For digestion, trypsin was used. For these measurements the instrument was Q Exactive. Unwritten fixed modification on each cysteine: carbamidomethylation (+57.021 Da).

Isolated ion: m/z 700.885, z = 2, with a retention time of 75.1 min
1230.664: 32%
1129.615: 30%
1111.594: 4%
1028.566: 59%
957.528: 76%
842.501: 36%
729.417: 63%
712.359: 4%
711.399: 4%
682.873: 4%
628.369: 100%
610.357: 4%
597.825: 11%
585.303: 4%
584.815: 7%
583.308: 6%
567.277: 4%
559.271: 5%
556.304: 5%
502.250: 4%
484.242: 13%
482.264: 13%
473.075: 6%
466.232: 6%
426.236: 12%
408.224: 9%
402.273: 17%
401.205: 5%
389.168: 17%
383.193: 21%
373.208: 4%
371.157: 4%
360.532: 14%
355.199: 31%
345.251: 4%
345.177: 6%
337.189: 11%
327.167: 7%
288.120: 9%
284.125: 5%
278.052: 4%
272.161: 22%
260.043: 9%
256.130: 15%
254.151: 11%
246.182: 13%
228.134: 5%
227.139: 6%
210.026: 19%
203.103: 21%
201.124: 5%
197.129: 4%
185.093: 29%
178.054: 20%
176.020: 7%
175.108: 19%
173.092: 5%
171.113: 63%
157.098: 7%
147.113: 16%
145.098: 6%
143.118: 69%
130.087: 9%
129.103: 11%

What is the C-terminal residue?
K, lysine.

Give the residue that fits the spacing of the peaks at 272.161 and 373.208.
Between the peaks lies a gap of 101.047, matching threonine (T), for which the residue mass is 101.048.

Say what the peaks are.
147.113 y(1) +K | 246.182 y(2) +V | 345.251 y(3) +V | 402.273 y(4) +G | 628.369 y(6) +PE | 729.417 y(7) +T | 842.501 y(8) +L | 957.528 y(9) +D | 1028.566 y(10) +A | 1129.615 y(11) +T | 1230.664 y(12) +T | 171.113 b(2) +AV | 272.161 b(3) +T | 373.208 b(4) +T | 559.271 b(6) +AD | 129.103 y(1)-H2O | 130.087 y(1)-NH3 | 610.357 y(6)-H2O | 711.399 y(7)-H2O | 1111.594 y(11)-H2O | 556.304 y(11)-H2O^2 | 254.151 b(3)-H2O | 355.199 b(4)-H2O | 426.236 b(5)-H2O | 143.118 a(2) | 145.098 internal TA-CO | 157.098 internal GV | 173.092 internal TA | 175.108 internal TT-CO | 185.093 internal TT-H2O | 201.124 internal VT | 203.103 internal TT | 284.125 internal PEG | 288.120 internal TAD | 383.193 internal PEGV | 389.168 internal TTAD | 401.205 internal TADL | 482.264 internal PEGVV

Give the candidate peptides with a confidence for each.
1. AVTTADLTPEGVVK	very high

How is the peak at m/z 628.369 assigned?
The signal at m/z 628.369 corresponds to y(6), namely the last 6 residues (PEGVVK), charge 1+.

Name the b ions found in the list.
b2, b3, b4 and b6.

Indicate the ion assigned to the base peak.
The peak at m/z 628.369 is assigned to y(6), which represents the last 6 residues (PEGVVK), charge 1+.